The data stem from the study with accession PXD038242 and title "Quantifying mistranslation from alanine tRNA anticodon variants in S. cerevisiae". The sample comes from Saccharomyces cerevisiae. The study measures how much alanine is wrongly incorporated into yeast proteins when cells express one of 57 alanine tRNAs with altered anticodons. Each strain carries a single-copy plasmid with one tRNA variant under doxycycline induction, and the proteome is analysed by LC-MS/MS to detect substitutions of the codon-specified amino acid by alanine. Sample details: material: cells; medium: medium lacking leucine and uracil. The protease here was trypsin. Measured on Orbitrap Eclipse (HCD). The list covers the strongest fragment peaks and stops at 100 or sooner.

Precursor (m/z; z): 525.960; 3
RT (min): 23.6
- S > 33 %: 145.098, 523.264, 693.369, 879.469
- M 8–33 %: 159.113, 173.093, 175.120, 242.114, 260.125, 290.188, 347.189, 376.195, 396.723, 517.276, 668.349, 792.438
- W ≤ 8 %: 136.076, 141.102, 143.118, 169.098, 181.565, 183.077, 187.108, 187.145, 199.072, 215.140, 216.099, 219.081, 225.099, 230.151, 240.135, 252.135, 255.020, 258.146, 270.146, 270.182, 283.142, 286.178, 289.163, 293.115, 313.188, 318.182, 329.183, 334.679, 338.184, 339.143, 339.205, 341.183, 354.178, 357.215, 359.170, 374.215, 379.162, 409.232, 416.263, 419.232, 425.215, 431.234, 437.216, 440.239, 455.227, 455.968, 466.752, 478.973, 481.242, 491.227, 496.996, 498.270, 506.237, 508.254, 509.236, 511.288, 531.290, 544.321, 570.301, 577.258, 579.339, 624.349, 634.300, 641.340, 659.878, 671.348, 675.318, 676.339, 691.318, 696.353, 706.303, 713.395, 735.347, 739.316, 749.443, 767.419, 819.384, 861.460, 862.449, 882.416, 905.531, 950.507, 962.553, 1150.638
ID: K(ac)SAPSTGGVK(ac)K(ac)PHR
Reliability: possible
Neutral mass: 1574.858 Da
Labelled peaks: 143.118: a1; 175.120: y1; 230.151: a2; 240.135: b2-H2O; 258.146: b2; 329.183: b3; 409.232: y3; 579.339: y4; 624.349: y11 2+; 749.443: y5; 905.531: y7; 962.553: y8; 1150.638: y10